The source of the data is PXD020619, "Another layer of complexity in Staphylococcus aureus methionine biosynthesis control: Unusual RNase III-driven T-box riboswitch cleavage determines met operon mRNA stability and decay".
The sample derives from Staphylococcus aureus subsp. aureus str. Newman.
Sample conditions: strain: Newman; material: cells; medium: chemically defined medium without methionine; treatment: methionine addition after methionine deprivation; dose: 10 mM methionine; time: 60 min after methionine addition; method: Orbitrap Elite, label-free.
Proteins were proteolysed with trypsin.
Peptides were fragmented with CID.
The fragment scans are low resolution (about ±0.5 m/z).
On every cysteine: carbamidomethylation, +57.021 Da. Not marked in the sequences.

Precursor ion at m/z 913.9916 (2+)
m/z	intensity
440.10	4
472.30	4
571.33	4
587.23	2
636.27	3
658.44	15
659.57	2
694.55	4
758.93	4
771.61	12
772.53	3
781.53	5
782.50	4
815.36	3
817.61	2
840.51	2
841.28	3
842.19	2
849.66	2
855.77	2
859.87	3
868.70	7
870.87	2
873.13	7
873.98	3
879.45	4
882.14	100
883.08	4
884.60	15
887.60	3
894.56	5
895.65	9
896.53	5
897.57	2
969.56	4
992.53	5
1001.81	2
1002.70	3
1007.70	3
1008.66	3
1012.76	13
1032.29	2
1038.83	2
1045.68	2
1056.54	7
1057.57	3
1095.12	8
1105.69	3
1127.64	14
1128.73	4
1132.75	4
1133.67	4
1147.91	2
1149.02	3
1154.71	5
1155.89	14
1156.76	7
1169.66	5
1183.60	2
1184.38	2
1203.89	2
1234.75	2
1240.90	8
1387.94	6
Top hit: M(+15.99)YEFLDKLISVSLPR
ID confidence: 0.99
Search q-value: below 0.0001 | Order taken from the database: Y2-E3, S12-R15
Fragment annotation:
440.10	4	?
472.30	4	y4
571.33	4	y5
587.23	2	b4
636.27	3	?
658.44	15	y6
659.57	2	y6 13C
694.55	4	?
758.93	4	?
771.61	12	y7
772.53	3	y7 13C
781.53	5	?
782.50	4	?
815.36	3	b6
817.61	2	?
840.51	2	y14^2
841.28	3	?
842.19	2	?
849.66	2	?
855.77	2	?
859.87	3	?
868.70	7	?
870.87	2	?
873.13	7	?
873.98	3	?
879.45	4	?
882.14	100	?
883.08	4	?
884.60	15	y8
887.60	3	?
894.56	5	?
895.65	9	?
896.53	5	?
897.57	2	?
969.56	4	?
992.53	5	?
1001.81	2	?
1002.70	3	?
1007.70	3	?
1008.66	3	?
1012.76	13	y9
1032.29	2	?
1038.83	2	?
1045.68	2	?
1056.54	7	b8
1057.57	3	b8 13C
1095.12	8	?
1105.69	3	?
1127.64	14	y10
1128.73	4	y10 13C
1132.75	4	?
1133.67	4	?
1147.91	2	?
1149.02	3	?
1154.71	5	?
1155.89	14	?
1156.76	7	?
1169.66	5	b9
1183.60	2	?
1184.38	2	?
1203.89	2	?
1234.75	2	?
1240.90	8	y11
1387.94	6	y12